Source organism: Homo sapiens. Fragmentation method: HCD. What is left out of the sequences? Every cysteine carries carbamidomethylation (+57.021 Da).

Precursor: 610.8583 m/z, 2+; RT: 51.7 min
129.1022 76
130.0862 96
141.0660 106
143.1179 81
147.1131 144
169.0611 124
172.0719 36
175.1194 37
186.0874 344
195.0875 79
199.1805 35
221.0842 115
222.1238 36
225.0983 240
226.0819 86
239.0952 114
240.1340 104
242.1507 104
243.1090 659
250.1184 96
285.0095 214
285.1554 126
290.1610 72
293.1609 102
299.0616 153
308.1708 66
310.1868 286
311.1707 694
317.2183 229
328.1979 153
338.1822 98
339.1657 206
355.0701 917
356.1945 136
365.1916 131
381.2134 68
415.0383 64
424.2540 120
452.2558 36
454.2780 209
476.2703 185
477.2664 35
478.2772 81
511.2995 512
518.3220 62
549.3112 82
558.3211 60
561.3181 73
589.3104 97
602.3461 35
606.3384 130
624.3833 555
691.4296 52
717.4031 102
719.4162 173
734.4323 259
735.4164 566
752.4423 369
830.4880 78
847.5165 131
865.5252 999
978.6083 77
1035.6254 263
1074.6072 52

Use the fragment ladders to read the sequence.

Since the precursor at m/z 610.8583 has charge 2+, its neutral mass is 1219.702 Da.

y series, reading in from the C-terminus, initial value water plus a proton (19.018):
y1 147.1131: +128.0953 = K
y3 317.2183: +170.1052 = a mass that would fit A + V, or G + L/I
y4 454.2780: +137.0597 = H
y5 511.2995: +57.0215 = G
y6 624.3833: +113.0838 = L/I
y7 752.4423: +128.0590 = Q
y8 865.5252: +113.0829 = L/I
y9 978.6083: +113.0831 = L/I
y10 1035.6254: +57.0171 = G
Mass difference, last y ion to MH+: 185.08 = a mass that would fit A + N, or G + Q

The b ladder begins at 1.007 (a proton) and is read from the N-terminus:
b2 186.0874: +185.0801 = a mass that would fit A + N, or G + Q
b3 243.1090: +57.0216 = G
b4 356.1945: +113.0855 = L/I
b? 1074.6072: +718.4127 = a gap, left open
Last b ion to whole peptide (MH+, less water): 128.09 = K

Sequence with mass gaps: [185.0801 Da]GLLQLGH[170.1052 Da]K. Leu and Ile weigh the same, so both are written L.

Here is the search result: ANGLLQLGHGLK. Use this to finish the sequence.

AN weighs 185.080, for the gap of 185.0801.
GL weighs 170.106, for the gap of 170.1052.
Whole peptide: calculated 1219.704 Da, measured 1219.702.

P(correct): 98%
Explained peaks: {"y(1)-H2O": 129.1022, "y(1)-NH3": 130.0862, "y(1)": 147.1131, "b(2)-NH3": 169.0611, "internal-NG": 172.0719, "b(2)": 186.0874, "internal-GH": 195.0875, "b(3)-H2O": 225.0983, "b(3)-NH3": 226.0819, "internal-LQ": 242.1507, "b(3)": 243.1090, "internal-NGL": 285.1554, "internal-LGH": 308.1708, "y(3)": 317.2183, "a(4)": 328.1979, "b(4)-H2O": 338.1822, "b(4)-NH3": 339.1657, "b(4)": 356.1945, "internal-LGHG": 365.1916, "b(5)-NH3": 452.2558, "y(4)": 454.2780, "y(5)": 511.2995, "y(10)++": 518.3220, "precursor-NH3++": 602.3461, "y(6)": 624.3833, "y(7)-NH3": 735.4164, "y(7)": 752.4423, "y(8)": 865.5252, "y(9)": 978.6083, "y(10)": 1035.6254, "b(11)": 1074.6072}